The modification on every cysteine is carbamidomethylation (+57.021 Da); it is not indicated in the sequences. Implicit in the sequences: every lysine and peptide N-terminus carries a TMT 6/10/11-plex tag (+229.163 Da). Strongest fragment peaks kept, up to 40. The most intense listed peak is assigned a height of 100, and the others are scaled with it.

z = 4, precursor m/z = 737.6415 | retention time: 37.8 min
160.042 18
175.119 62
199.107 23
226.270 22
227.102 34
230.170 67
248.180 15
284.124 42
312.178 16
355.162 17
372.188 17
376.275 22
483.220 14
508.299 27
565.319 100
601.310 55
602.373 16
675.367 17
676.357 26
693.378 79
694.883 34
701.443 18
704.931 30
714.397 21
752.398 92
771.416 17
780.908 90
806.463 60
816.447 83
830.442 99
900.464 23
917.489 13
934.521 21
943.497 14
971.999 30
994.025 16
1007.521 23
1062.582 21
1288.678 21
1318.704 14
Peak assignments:
y1	175.119
y2	312.178
y4	508.299
y5	565.319
y6	693.378
y7	806.463
y8	934.521
y10	1062.582
y12	1288.678
b4	601.310
b5	714.397
b6	771.416
b7	900.464
b9++	694.883
b10++	752.398
b11++	780.908
b12++	830.442
b14++	943.497
b15++	971.999
b16++	1007.521
y6-NH3	676.357
y8-NH3	917.489
int(PE-CO)	199.107
int(PE)	227.102
int(PEG)	284.124
int(PEGA)	355.162
int(PEGAQ)	483.220
int(GEMK)	675.367
intact tag	230.170
Likeliest peptide: NAGEIGEMKDGVPEGAQLQGPVHR
Confidence: 99%
Other possibilities: none in contention
Formula: C120[13C]8H209N35[15N]2O40S | Calculated monoisotopic mass: 2946.5387 Da | Intensity explained: 81% | Cleavages seen: 17 of 23 | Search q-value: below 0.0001 | From protein: Isoform 2 of Y-box-binding protein 3 (YBX3, P16989-2)

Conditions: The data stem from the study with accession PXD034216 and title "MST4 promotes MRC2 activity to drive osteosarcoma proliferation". The origin of the sample is Homo sapiens. Sample details: strain: SaOS-2; material: osteosarcoma cells; tmt mix: MST4 overexpression and empty vector control, three replicates each. enzyme=trypsin. Acquisition details: instrument Orbitrap Fusion, fragmentation HCD.